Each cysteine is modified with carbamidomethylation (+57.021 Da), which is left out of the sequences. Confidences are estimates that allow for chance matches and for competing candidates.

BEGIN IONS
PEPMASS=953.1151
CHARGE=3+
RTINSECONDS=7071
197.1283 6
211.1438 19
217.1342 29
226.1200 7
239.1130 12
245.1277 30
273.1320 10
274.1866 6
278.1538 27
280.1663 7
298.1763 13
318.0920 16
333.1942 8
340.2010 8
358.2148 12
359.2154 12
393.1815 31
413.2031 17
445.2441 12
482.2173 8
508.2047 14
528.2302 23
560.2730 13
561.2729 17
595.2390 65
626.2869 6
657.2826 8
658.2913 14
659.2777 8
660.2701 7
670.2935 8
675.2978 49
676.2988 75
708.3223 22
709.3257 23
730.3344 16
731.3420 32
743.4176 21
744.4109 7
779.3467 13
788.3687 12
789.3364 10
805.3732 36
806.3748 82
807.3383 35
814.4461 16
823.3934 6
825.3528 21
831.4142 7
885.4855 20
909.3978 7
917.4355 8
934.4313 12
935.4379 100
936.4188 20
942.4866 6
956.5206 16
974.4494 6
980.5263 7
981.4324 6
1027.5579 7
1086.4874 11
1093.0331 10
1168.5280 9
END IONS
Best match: NWTEGVYMAATMGSETTAAAAGQQGVVR (0.90)
Mods: none | Formula: C120H189N35O42S2 | Calculated monoisotopic mass: 2856.3171 Da | Precursor mass error: +2.2 ppm | Species: Cupriavidus metallidurans | Observed mass: 2856.323 Da | Order taken from the database: N1-T17, G22-V26, V27-R28
Fragment annotation:
a2	273.13
y2	274.19
y7	743.42
y8	814.45
y9	885.49
y10	956.52
y11	1027.56

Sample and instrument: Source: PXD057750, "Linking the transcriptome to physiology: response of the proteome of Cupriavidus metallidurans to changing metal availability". The specimen is from Cupriavidus metallidurans CH34. The sample: medium: Tris-buffered mineral salt medium with sodium gluconate. Proteins were proteolysed with trypsin. Instrument used: Orbitrap Exploris 480. Fragmentation used: HCD.